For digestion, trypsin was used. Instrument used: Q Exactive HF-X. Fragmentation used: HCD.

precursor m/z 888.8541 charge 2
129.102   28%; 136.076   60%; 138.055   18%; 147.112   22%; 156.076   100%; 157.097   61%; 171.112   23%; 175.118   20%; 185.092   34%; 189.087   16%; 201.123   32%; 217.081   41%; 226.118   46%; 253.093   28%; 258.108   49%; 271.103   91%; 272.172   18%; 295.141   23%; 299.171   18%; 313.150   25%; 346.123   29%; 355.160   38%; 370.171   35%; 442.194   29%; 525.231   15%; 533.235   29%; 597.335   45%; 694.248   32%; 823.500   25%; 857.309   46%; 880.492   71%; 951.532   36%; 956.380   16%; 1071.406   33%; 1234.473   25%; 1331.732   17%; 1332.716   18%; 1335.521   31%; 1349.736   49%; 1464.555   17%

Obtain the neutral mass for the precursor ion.
Result 1775.694 Da; calc: (m/z − 1.00728) × 2.

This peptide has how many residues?
Number of residues: 14.

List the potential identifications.
#1 SPQETYDVYC[Carboxymethyl]YVDH	99%

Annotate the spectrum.
y1 = 156.076, y2 = 271.103, y3 = 370.171, y4 = 533.235, y5 = 694.248, y6 = 857.309, y7 = 956.380, y8 = 1071.406, y9 = 1234.473, y10 = 1335.521, y11 = 1464.555, b2 = 185.092, b3 = 313.150, b4 = 442.194, y2-H2O = 253.093, b3-H2O = 295.141, b5-H2O = 525.231, a2 = 157.097, int. PQ = 226.118, int. QE = 258.108, int. PQE = 355.160, Y immonium = 136.076

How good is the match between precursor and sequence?
The calculated m/z is 888.8565, so the error is -2.7 ppm.

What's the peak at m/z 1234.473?
Ion: y9. m/z: 1234.473. Corresponds to the last 9 residues (YDVYCYVDH), charge 1+.

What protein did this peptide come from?
Versican core protein (Vcan, Q62059, Mus musculus), residues 234 to 247; number of other genes with the same peptide: 1.

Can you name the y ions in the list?
y1, y2, y3, y4, y5, y6, y7, y8, y9, y10 and y11.